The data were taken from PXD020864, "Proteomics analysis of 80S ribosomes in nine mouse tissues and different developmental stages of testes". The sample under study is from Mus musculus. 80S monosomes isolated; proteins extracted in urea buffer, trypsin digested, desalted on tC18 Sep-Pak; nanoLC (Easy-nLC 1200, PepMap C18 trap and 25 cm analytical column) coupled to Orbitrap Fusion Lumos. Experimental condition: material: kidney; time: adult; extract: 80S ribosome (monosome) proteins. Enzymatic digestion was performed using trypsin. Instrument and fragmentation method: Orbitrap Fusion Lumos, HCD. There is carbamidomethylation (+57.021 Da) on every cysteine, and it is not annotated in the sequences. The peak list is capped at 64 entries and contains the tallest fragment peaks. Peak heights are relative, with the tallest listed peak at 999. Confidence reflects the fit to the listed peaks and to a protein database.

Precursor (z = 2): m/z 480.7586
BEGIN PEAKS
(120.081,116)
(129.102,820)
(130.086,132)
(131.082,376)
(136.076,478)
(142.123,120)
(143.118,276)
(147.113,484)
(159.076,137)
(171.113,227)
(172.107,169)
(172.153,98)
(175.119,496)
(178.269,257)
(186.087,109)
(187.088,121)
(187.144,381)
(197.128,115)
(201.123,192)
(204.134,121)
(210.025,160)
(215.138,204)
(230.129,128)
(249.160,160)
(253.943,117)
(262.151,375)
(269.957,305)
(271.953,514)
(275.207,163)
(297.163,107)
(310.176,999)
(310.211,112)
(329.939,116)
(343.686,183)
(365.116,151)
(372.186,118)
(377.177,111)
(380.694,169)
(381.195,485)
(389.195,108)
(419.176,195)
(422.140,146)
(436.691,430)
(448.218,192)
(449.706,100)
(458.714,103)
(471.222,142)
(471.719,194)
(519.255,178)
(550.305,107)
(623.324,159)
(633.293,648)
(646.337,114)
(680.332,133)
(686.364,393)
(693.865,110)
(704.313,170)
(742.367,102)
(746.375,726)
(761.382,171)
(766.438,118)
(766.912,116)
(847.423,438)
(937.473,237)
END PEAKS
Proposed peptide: ITLNAADSR
Match confidence: 99%
Modifications: none
Elemental formula: C39H69N13O15
Calculated mass: 959.5036 Da
Precursor error: -1.0 ppm
Share of listed intensity explained: 26%
Bonds covered: 8 of 8
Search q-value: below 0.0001
Observed mass: 959.503 Da
Labelled peaks: 746.375 [y_7], 633.293 [y_6], 175.119 [y_1], 847.423 [y_8], 187.144 [a_2], 262.151 [y_2], 215.138 [b_2], 448.218 [y_4], 519.255 [y_5], 197.128 [b_2-H2O], 310.211 [b_3-H2O], 377.177 [y_3]